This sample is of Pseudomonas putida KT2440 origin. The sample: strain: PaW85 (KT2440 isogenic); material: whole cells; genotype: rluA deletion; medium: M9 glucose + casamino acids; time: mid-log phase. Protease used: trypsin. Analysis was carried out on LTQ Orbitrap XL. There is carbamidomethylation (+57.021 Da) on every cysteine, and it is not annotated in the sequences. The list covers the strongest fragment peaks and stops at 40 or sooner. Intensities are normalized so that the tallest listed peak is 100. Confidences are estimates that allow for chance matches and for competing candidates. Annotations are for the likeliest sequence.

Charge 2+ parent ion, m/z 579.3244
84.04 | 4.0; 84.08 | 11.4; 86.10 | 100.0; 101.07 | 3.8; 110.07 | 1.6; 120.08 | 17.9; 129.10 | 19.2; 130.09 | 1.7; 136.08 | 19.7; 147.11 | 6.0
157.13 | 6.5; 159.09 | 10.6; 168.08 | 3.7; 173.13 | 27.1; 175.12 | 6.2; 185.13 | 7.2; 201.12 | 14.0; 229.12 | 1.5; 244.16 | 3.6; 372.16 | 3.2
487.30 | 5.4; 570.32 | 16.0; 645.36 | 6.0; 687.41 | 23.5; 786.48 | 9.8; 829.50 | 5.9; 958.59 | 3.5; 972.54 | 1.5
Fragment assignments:
175.12  y1 +R
487.30  y4 +LQA
687.41  y6 +SL
786.48  y7 +V
972.54  y8 +W
372.16  b3 +QGW
168.08  b2-H2O
101.07  a1
570.32  precursor-H2O++
173.13  internal SL-CO
201.12  internal SL
84.04  immonium Q-NH3
86.10  immonium L/I
159.09  immonium W
Leading candidate: QGWVSLLQAR - 0.99
Modifications: none | Monoisotopic mass: 1156.6353 Da | Intensity explained: 67% | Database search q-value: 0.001 | Protein: Acyl-CoA thioesterase I/protease I/lysophospholipase L1 (tesA, Q88KH2) | Species: Pseudomonas putida | Observed mass: 1156.634 Da